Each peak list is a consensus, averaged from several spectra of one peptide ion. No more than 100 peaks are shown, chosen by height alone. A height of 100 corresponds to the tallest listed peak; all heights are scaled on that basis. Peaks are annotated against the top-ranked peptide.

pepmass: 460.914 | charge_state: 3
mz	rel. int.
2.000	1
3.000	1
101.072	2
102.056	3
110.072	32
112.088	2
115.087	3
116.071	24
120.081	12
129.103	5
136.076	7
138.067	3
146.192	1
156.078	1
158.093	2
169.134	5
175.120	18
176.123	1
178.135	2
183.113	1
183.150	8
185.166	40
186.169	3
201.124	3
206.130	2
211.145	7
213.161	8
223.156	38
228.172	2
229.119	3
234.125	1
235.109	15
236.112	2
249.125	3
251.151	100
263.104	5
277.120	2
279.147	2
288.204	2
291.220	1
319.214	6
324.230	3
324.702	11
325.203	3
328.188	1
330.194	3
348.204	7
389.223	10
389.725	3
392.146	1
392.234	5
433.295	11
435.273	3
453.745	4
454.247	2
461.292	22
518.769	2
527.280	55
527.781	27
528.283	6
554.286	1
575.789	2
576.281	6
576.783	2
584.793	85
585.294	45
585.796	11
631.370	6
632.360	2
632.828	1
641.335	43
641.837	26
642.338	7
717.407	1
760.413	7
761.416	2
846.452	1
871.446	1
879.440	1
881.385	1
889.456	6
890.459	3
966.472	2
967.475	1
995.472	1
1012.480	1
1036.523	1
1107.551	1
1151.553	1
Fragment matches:
* 102.056 = imm. E
* 112.088 = imm. R-NH3
* 120.081 = imm. F
* 158.093 = y1-NH3
* 175.120 = y1
* 176.123 = y1 isotope
* 185.166 = a2
* 186.169 = a2 isotope
* 201.124 = internal LD-CO
* 213.161 = b2
* 229.119 = internal LD
* 235.109 = internal DF-CO
* 236.112 = internal DF-CO isotope
* 249.125 = internal FE-CO
* 263.104 = internal DF
* 277.120 = internal FE
* 288.204 = y2
* 324.702 = y5++
* 325.203 = y5++ isotope
* 328.188 = b3
* 389.223 = y6++
* 389.725 = y6++ isotope
* 392.146 = internal DFE
* 435.273 = y3
* 453.745 = y7++
* 454.247 = y7++ isotope
* 518.769 = y8-NH3++
* 527.280 = y8++
* 527.781 = y8++ isotope
* 528.283 = y8++ 2nd isotope
* 575.789 = y9-H2O++
* 576.281 = y9-NH3++
* 576.783 = y9-NH3++ isotope
* 584.793 = y9++
* 585.294 = y9++ isotope
* 585.796 = y9++ 2nd isotope
* 631.370 = y5-NH3
* 632.828 = y10-NH3++
* 641.335 = y10++
* 641.837 = y10++ isotope
* 642.338 = y10++ 2nd isotope
* 760.413 = y6-NH3
* 761.416 = y6-NH3 isotope
* 889.456 = y7-NH3
* 890.459 = y7-NH3 isotope
* 1036.523 = y8-NH3
* 1151.553 = y9-NH3
Candidate: VLDFEEGRFLR
How sure: firm, 99%
Mods: none; Matched intensity: 61%; Bond coverage: 9 of 10; Protein's organism: Escherichia coli

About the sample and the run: The sample was taken from Escherichia coli. MS/MS fragmentation: HCD.